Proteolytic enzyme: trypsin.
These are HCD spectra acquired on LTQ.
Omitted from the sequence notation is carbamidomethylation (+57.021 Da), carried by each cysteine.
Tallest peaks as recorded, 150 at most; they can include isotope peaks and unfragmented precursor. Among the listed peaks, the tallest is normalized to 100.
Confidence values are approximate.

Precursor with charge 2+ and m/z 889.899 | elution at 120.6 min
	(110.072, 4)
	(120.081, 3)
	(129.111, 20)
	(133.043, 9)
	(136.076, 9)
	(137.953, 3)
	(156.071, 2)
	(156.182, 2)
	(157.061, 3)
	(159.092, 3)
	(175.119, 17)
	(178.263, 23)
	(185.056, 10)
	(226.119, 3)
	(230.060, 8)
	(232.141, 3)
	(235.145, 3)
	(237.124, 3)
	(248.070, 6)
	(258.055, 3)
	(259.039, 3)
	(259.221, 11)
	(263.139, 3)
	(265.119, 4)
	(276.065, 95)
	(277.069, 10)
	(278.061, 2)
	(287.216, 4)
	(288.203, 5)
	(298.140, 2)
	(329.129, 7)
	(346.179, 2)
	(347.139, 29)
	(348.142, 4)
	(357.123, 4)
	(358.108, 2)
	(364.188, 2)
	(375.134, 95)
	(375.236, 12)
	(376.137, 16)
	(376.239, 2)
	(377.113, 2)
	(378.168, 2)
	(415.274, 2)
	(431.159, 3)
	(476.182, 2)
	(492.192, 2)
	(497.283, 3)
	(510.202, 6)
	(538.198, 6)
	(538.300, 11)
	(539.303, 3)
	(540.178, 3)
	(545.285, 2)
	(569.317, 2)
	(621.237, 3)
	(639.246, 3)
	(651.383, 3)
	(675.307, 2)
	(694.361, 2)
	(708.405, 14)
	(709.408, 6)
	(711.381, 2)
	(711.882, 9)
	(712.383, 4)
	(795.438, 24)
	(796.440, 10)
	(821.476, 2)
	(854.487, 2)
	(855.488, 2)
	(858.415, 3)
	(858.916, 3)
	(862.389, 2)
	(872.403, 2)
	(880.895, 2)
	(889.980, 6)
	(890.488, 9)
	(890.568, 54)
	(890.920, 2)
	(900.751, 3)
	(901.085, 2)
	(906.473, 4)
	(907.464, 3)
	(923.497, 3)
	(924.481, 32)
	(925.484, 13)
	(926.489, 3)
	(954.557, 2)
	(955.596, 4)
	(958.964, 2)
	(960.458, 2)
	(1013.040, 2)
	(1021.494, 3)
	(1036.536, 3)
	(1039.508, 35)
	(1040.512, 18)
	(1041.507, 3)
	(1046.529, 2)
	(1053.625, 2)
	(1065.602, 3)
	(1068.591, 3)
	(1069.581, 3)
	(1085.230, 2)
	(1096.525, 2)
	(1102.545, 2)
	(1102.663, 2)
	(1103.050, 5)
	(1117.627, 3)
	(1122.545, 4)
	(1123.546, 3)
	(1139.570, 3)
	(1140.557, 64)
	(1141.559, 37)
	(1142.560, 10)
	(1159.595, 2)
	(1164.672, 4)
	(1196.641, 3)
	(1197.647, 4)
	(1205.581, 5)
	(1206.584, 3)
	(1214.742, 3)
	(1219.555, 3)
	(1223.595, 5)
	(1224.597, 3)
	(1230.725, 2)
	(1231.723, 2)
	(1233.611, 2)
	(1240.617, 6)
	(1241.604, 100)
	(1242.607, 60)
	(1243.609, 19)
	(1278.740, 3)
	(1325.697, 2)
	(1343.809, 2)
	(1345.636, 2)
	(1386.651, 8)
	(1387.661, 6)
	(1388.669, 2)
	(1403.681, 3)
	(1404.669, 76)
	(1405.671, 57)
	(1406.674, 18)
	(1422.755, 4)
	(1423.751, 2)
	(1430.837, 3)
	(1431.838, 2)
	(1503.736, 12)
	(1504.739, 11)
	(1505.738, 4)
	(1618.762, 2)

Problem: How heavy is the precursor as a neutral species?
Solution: The m/z less the proton mass (1.00728), all multiplied by 2, is 1777.783 Da.

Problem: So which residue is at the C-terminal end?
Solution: Arginine, R.

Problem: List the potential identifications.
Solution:
1) CDVYTTDQ(deam)SGLYSLR | 99%

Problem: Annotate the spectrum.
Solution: 133.04 is a(1), 136.08 is immonium Y, 175.12 is y(1), 235.15 is internal VY-CO, 237.12 is internal YT-CO, 248.07 is a(2), 258.06 is b(2)-H2O, 263.14 is internal VY, 265.12 is internal YT, 276.07 is b(2), 277.07 is b(2) isotope, 288.20 is y(2), 346.18 is internal VYT-H2O, 347.14 is a(3), 348.14 is a(3) isotope, 357.12 is b(3)-H2O, 364.19 is internal VYT, 375.13 is b(3), 375.24 is y(3), 376.14 is b(3) isotope, 376.24 is y(3) isotope, 378.17 is internal DVY, 510.20 is a(4), 538.20 is b(4), 538.30 is y(4), 539.30 is y(4) isotope, 621.24 is b(5)-H2O, 639.25 is b(5), 651.38 is y(5), 708.41 is y(6), 709.41 is y(6) isotope, 795.44 is y(7), 796.44 is y(7) isotope, 880.90 is prec-H2O++, 906.47 is y(8)-H2O, 924.48 is y(8), 925.48 is y(8) isotope, 926.49 is y(8) 2nd isotope, 1021.49 is y(9)-H2O, 1039.51 is y(9), 1040.51 is y(9) isotope, 1041.51 is y(9) 2nd isotope, 1122.55 is y(10)-H2O, 1123.55 is y(10)-H2O isotope, 1140.56 is y(10), 1141.56 is y(10) isotope, 1142.56 is y(10) 2nd isotope, 1223.60 is y(11)-H2O, 1224.60 is y(11)-H2O isotope, 1241.60 is y(11), 1242.61 is y(11) isotope, 1243.61 is y(11) 2nd isotope, 1386.65 is y(12)-H2O, 1387.66 is y(12)-H2O isotope, 1388.67 is y(12)-H2O 2nd isotope, 1404.67 is y(12), 1405.67 is y(12) isotope, 1406.67 is y(12) 2nd isotope, 1503.74 is y(13), 1504.74 is y(13) isotope, 1505.74 is y(13) 2nd isotope, 1618.76 is y(14)

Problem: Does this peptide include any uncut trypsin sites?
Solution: Zero missed sites.